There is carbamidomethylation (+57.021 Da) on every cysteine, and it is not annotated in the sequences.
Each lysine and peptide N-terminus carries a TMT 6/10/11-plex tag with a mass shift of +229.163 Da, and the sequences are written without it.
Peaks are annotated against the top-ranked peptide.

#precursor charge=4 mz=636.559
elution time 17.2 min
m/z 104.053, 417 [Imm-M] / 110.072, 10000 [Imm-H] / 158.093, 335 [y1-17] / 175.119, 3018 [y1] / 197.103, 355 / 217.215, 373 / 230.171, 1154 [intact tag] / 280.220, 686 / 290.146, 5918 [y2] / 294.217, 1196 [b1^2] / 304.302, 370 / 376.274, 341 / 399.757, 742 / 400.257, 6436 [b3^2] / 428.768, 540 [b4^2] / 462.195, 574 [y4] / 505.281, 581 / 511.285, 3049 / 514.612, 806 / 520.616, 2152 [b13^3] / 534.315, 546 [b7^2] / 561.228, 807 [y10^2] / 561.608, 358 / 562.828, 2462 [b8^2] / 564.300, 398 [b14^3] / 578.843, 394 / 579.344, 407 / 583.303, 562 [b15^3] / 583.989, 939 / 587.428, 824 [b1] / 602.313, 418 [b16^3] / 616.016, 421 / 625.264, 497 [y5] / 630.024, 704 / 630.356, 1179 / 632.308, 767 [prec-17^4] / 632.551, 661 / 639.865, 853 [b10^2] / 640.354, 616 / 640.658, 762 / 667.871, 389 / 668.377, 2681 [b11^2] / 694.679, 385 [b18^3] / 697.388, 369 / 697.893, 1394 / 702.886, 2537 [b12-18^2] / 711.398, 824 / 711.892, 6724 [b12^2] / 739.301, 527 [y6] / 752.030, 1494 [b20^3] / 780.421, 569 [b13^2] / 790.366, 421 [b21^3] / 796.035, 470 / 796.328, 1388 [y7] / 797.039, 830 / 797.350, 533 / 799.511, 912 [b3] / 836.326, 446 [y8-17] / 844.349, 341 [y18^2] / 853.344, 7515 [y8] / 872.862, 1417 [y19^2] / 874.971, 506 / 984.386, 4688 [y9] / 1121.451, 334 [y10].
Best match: KPDGPGGGPGGSHMGGNYGDDR, almost certain
PTMs: only the fixed ones | Formula: C100[13C]8H165N31[15N]2O36S | Theoretical neutral mass: 2542.2025 Da | Bond coverage: 16 of 21 | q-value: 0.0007 | Neutral mass: 2542.207 Da | Termini: one end was not made by the enzyme | Order taken from the database: P2-D3, P5-G7, P9-G10, G19-D20

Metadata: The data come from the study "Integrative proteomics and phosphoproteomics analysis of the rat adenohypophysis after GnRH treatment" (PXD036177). Source species: Rattus norvegicus. Conditions of this sample: material: adenohypophysis; multiplexed conditions: negative control and GnRH (gonadorelin) treated. Peptides were generated by digestion with trypsin. Instrument = Q Exactive HF; fragmentation = HCD.